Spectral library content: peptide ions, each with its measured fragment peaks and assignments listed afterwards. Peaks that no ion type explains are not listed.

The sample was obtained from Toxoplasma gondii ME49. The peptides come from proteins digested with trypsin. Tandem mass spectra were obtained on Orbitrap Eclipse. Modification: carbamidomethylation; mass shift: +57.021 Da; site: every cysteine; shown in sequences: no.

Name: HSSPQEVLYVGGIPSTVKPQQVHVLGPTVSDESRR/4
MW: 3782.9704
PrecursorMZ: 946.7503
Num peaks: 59
110.071 40 H immonium
136.075 96 Y immonium
175.118 40 y1
225.098 65 b2
226.120 24 internal-PQ
268.129 31 internal-PST-H2O
286.138 14 internal-PST
294.119 16 b3-H2O
312.133 22 b3
333.646 35 b6²⁺
383.181 80 b7²⁺
385.209 21 internal-PSTV
439.723 103 b8²⁺
454.229 34 internal-PQEV
521.255 65 b9²⁺
523.767 19 y9²⁺
537.243 29 b5
547.297 42 y4
552.285 18 y10²⁺
567.319 20 internal-PQEVL
608.821 15 y11²⁺
666.288 90 b6
678.374 18 y18³⁺
678.703 28 y18³⁺ isotope
726.887 22 y13²⁺
730.376 19 internal-PQEVLY
765.357 136 b7
806.438 289 y22³⁺
860.424 28 b8-H2O
878.439 240 b8
882.147 34 y25³⁺
942.497 40 parent-NH3⁴⁺
944.498 37 y17-NH3²⁺
953.004 375 y17²⁺
969.521 24 y27³⁺
1017.053 94 y18²⁺
1023.481 19 b9-H2O
1041.504 131 b9
1066.583 51 y19²⁺
1103.555 30 y10
1117.101 18 b21²⁺
1140.575 65 b10
1158.292 25 y32³⁺
1160.629 64 y21²⁺
1197.592 24 b11
1200.146 105 y22-H2O²⁺
1209.154 999 y22²⁺
1216.626 28 y11
1236.609 28 b12-H2O
1254.619 198 b12
1294.207 54 y24²⁺
1314.214 30 y25-NH3²⁺
1322.714 274 y25²⁺
1339.712 28 a13
1367.703 105 b13
1372.259 95 y26²⁺
1453.798 64 y27²⁺
1510.322 25 y28²⁺
1510.829 65 y28²⁺ isotope
Confidence: 99%

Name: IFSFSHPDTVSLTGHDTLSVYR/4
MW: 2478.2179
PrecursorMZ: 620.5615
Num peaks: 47
110.071 319 H immonium
120.081 566 F immonium
136.075 47 Y immonium
167.092 31 internal-GH-CO
173.128 55 internal-TV-CO
175.119 93 y1
195.087 56 internal-GH
197.103 81 internal-SH-CO
201.123 31 internal-TV
207.113 158 internal-FS-CO
213.087 71 internal-PD
225.098 150 internal-SH
233.165 686 a2
235.108 103 internal-FS
253.093 31 internal-HD
261.160 185 b2
314.135 112 internal-PDT
321.155 32 y2-NH3
459.200 179 internal-SFSH
495.756 224 y8²⁺
565.784 32 y10-H2O²⁺
574.793 114 y10²⁺
631.328 66 y11²⁺
633.322 214 y17³⁺
637.366 99 y5
662.332 89 y18³⁺
674.848 134 y12²⁺
711.358 79 y19³⁺
724.379 41 y13²⁺
724.885 43 y13²⁺ isotope
738.416 346 y6
740.365 551 y20³⁺
774.908 112 y14²⁺
789.389 375 y21³⁺
832.427 54 y15²⁺
853.442 486 y7
871.941 128 y16-H2O²⁺
880.946 999 y16²⁺
949.478 75 y17²⁺
990.506 163 y8
993.004 60 y18²⁺
1047.525 342 y9
1148.573 342 y10
1261.656 85 y11
1331.661 35 b12
1348.682 209 y12
1447.748 37 y13
Confidence: 99%

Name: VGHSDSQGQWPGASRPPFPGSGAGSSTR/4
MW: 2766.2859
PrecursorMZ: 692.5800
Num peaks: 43
110.071 19 H immonium
129.102 15 a2
155.082 12 internal-PG
159.092 230 W immonium
175.119 18 y1
186.088 19 internal-QG
294.158 17 b3
384.667 13 b8²⁺
438.714 40 y10²⁺
440.188 12 b9-NH3²⁺
448.697 13 b9²⁺
469.254 33 internal-PGASR
496.219 22 b5
507.254 23 y5
541.739 28 b10²⁺
562.619 165 y18³⁺
565.240 13 b6-H2O
578.288 14 y6
583.249 13 b6
609.298 17 y13²⁺
624.643 13 y19³⁺
635.311 18 y7
711.309 38 b7
722.346 16 y8
730.869 30 y15²⁺
750.322 10 b8-H2O
766.386 55 y16²⁺
768.330 31 b8
779.363 32 y9
794.897 252 y17²⁺
834.414 23 y18-H2O²⁺
834.915 40 y18-NH3²⁺
843.423 999 y18²⁺
868.394 18 a9
876.416 51 y10
878.380 29 b9-H2O
879.371 25 b9-NH3
896.388 249 b9
936.460 62 y19²⁺
1054.475 27 a10
1064.451 15 b10-H2O
1082.465 82 b10
1217.588 48 y13
Confidence: 99%

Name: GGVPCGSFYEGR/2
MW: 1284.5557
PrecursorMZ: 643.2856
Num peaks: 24
102.054 13 E immonium
120.080 13 F immonium
136.075 23 Y immonium
158.091 15 y1-NH3
169.133 20 internal-VP-CO
175.118 71 y1
197.127 57 internal-VP
214.118 23 b3
230.095 95 internal-PC-CO
232.140 74 y2
258.090 130 internal-PC
315.113 29 internal-PCG
361.183 37 y3
402.143 33 internal-PCGS
488.201 46 y8²⁺
524.245 60 y4
527.726 37 y9-H2O²⁺
536.729 999 y9²⁺
671.315 72 y5
758.349 80 y6
815.368 493 y7
958.369 26 y8-NH3
975.398 475 y8
1072.452 589 y9
Confidence: 99%

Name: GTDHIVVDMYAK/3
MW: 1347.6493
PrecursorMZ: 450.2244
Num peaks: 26
104.052 154 M immonium
110.071 267 H immonium
129.102 717 y1-H2O
130.086 624 y1-NH3
131.081 166 a2
136.075 449 Y immonium
141.066 687 b2-H2O
147.113 999 y1
159.076 113 b2
200.138 145 y2-H2O
201.123 158 y2-NH3
218.150 539 y2
381.214 600 y3
383.166 189 a4
393.151 137 b4-H2O
410.140 239 internal-DMY
411.162 394 b4
496.252 416 a5
506.235 117 b5-H2O
512.256 433 y4
524.248 568 b5
595.320 181 a6
623.316 552 b6
627.282 678 y5
726.351 230 y6
938.507 86 y8
Confidence: 99%